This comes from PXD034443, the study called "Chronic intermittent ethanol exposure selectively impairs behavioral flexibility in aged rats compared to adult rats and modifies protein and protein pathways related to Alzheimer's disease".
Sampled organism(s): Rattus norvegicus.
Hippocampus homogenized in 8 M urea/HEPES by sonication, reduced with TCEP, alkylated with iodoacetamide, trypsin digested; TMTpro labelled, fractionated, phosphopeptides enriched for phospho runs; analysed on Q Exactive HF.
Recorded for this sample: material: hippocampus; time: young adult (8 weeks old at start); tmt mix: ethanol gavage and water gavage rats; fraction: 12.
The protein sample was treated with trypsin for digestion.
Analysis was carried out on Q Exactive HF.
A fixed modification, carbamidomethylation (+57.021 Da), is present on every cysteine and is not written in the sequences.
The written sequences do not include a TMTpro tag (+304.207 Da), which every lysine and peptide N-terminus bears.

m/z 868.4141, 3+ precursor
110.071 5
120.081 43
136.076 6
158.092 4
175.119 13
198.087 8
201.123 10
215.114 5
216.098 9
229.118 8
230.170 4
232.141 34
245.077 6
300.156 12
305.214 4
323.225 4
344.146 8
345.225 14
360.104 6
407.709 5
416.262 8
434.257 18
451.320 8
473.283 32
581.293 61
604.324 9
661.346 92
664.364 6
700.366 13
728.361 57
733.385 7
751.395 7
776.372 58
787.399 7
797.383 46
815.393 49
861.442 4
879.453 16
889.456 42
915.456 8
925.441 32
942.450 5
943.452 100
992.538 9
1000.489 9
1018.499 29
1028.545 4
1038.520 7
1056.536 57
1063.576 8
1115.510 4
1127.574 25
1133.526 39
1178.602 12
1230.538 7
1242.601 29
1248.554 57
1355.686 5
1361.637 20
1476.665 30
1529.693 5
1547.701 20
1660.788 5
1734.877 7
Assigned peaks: y1 175.119; y2 232.141; y3 345.225; y4 416.262; y5 473.283; y6 604.324; y7 661.346; y8 776.372; y9 889.456; y10 1018.499; y11 1133.526; y12 1248.554; y13 1361.637; y14 1476.665; y15 1547.701; y16 1660.788; b1 434.257; b2 581.293; b3 728.361; b4 815.393; b5 943.452; b6 1056.536; b7 1127.574; b8 1242.601; b9 1355.686; y1-NH3 158.092; y2-NH3 215.114; y10-H2O 1000.489; y11-H2O 1115.510; y12-H2O 1230.538; y15-H2O 1529.693; b3-CH4SO 664.364; b4-CH4SO 751.395; b4-H2O 797.383; b5-CH4SO 879.453; b5-H2O 925.441; b6-CH4SO 992.538; b6-H2O 1038.520; b7-CH4SO 1063.576; b8-CH4SO 1178.602; a3 700.366; a4 787.399; a5 915.456; a6 1028.545; int(SQ-H2O) 198.087; int(DL-CO) 201.123; int(SQ) 216.098; int(DL) 229.118; int(DE) 245.077; int(LAD) 300.156; int(DLD) 344.146; int(DDE) 360.104; immonium F 120.081; cleaved tag 305.214
Best hit: EM[+15.9949]FSQLADLDDELDGMGAIGR
ID confidence: 99%
Modified residues: oxidation on M2
Molecular formula: C103[13C]7H176N26[15N]2O40S2
Precursor error: -0.4 ppm
Explained intensity: 96%
Bonds covered: 20 of 20
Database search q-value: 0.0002
Source protein: Microtubule-actin cross-linking factor 1 (Macf1, D3ZHV2)
Observed mass: 2602.220 Da
Order taken from the database: none